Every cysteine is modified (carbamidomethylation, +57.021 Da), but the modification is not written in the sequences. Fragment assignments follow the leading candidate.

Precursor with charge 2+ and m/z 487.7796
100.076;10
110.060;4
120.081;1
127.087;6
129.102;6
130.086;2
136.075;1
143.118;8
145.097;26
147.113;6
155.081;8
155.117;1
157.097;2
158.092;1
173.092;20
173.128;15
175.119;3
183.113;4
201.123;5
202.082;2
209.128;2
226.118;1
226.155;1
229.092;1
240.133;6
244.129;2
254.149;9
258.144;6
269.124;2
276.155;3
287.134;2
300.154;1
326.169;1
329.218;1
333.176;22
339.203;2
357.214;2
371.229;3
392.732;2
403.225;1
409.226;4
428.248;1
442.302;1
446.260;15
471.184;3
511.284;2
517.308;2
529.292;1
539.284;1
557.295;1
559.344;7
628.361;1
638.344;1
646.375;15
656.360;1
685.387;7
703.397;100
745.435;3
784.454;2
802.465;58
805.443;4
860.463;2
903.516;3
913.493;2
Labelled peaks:
m/z 129.10: y1-H2O+
m/z 130.09: y1-NH3+
m/z 145.10: a2+
m/z 147.11: y1+
m/z 155.08: b2-H2O+
m/z 157.10: internal-VG
m/z 173.09: b2+
m/z 173.13: internal-TV-CO
m/z 183.11: internal-TV-H2O
m/z 201.12: internal-TV
m/z 226.12: internal-VGS-H2O
m/z 244.13: internal-VGS
m/z 254.15: b3-H2O+
m/z 258.14: y2-H2O+
m/z 276.16: y2+
m/z 300.15: internal-LGE
m/z 333.18: y3+
m/z 357.21: internal-VGSL
m/z 371.23: internal-GSLL
m/z 392.73: y8-H2O++
m/z 428.25: y4-H2O+
m/z 446.26: y4+
m/z 511.28: b6-H2O+
m/z 529.29: b6+
m/z 559.34: y5+
m/z 628.36: y6-H2O+
m/z 646.38: y6+
m/z 685.39: y7-H2O+
m/z 703.40: y7+
m/z 784.45: y8-H2O+
m/z 802.47: y8+
m/z 903.52: y9+
Top hit: ATVGSLLGEK (prob. 99%)
Mods: none | Chemical formula: C42H75N11O15 | Explained intensity: 81% | Bond coverage: 9 of 9 | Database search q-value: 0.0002 | Precursor neutral mass: 973.545 Da | Residues the ladder does not order: none

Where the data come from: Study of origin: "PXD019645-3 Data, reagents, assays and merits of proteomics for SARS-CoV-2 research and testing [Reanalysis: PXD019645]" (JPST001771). Recorded for this sample: material: cells. The sample was digested using trypsin. The measurements were made on Orbitrap Fusion Lumos.